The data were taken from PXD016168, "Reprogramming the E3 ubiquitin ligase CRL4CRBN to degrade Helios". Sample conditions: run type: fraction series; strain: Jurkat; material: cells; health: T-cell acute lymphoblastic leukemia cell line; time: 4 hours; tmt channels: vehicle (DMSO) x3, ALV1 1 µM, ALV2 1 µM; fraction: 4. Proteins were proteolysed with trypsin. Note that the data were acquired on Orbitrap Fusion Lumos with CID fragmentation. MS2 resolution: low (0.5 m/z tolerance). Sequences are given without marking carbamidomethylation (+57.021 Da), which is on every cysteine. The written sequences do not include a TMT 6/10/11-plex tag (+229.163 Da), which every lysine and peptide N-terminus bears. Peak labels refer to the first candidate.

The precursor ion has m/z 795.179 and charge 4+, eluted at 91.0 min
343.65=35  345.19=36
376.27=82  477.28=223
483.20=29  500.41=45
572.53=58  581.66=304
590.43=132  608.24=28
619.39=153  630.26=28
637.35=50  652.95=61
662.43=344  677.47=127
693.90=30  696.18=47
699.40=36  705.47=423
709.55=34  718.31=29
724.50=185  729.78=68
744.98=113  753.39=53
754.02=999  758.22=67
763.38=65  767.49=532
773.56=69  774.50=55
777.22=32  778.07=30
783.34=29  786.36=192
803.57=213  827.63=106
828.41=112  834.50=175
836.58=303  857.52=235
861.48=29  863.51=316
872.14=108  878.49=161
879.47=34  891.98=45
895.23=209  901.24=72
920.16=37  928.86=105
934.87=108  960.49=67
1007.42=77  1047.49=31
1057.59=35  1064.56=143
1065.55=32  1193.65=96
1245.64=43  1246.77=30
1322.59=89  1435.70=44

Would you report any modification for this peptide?
Negative.

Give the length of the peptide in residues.
It has 23 residues.

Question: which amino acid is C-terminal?
Lysine [K].

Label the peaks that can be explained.
376.27 [y(1)], 477.28 [y(2)], 500.41 [b(5)++], 581.66 [b(12)+++], 590.43 [y(3)], 619.39 [b(13)+++ or y(15)-H2O+++], 662.43 [b(14)+++], 677.47 [y(4)], 705.47 [b(15)+++], 718.31 [y(11)++], 724.50 [b(16)+++], 754.02 [b(10)++], 767.49 [b(17)+++], 773.56 [y(5)-H2O], 803.57 [b(11)++], 827.63 [y(13)-H2O++], 834.50 [b(19)+++], 836.58 [y(13)++], 861.48 [y(6)-NH3], 872.14 [b(12)++], 878.49 [y(6)], 879.47 [y(6) isotope], 934.87 [b(22)+++], 1007.42 [y(7)], 1047.49 [y(8)-NH3], 1057.59 [b(15)++], 1064.56 [y(8)], 1065.55 [y(8) isotope], 1193.65 [y(9)], 1322.59 [y(10)], 1435.70 [y(11)]

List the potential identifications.
KVPSEASFSDVHLEEGESNSLTK (0.99)

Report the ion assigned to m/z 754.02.
m/z 754.02, ion b(10)++, the first 10 residues (KVPSEASFSD), charge 2+.

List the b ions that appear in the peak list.
b5, b10, b11, b12, b14, b15, b16, b17, b19 and b22.